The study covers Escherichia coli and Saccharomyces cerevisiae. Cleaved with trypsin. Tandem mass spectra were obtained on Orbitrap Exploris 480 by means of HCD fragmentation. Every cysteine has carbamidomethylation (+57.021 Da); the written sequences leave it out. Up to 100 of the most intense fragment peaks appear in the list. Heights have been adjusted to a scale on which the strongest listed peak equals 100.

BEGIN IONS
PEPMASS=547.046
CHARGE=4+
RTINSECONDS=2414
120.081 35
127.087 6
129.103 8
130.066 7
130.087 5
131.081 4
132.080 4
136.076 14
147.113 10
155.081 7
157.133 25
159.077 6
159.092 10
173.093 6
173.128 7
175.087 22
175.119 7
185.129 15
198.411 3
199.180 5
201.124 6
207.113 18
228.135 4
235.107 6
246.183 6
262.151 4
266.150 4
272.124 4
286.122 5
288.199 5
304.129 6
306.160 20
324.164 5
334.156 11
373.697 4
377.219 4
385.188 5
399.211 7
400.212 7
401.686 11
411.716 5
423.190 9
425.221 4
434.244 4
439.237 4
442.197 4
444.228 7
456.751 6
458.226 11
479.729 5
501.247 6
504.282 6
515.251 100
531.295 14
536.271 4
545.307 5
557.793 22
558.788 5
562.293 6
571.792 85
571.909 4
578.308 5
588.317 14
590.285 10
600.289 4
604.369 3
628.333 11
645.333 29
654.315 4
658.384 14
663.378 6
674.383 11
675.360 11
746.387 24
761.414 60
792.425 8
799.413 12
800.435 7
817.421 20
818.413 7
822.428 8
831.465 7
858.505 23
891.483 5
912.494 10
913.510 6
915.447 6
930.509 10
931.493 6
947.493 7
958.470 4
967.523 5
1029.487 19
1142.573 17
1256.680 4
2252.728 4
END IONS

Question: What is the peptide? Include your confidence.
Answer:
- ALMHHPDINLILATGGPGMVK: 0.99

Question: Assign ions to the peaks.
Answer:
| m/z | ion |
|---|---|
| 127.087 | int(GP-CO) |
| 129.103 | y1-H2O |
| 130.087 | y1-NH3 |
| 131.081 | int(TG-CO) |
| 147.113 | y1 |
| 155.081 | int(GP) |
| 157.133 | a2 |
| 159.077 | int(TG) |
| 173.093 | int(AT) |
| 185.129 | b2 |
| 228.135 | int(IN) |
| 246.183 | y2 |
| 266.150 | y5++ |
| 286.122 | int(PGM) |
| 373.697 | y8++ |
| 377.219 | y3 |
| 385.188 | int(PGMV) |
| 400.212 | y9-H2O++ |
| 401.686 | b7++ |
| 434.244 | y4 |
| 456.751 | y10-H2O++ |
| 458.226 | b8++ |
| 515.251 | b9++ |
| 531.295 | y5 |
| 562.293 | a5 |
| 571.792 | b10++ |
| 578.308 | y17+++ |
| 588.317 | y6 |
| 590.285 | b5 |
| 628.333 | b11++ |
| 645.333 | y7 |
| 746.387 | y8 |
| 799.413 | y9-H2O |
| 817.421 | y9 |
| 912.494 | y10-H2O |
| 915.447 | b8 |
| 930.509 | y10 |
| 1029.487 | b9 |
| 1142.573 | b10 |

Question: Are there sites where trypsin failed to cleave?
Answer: None.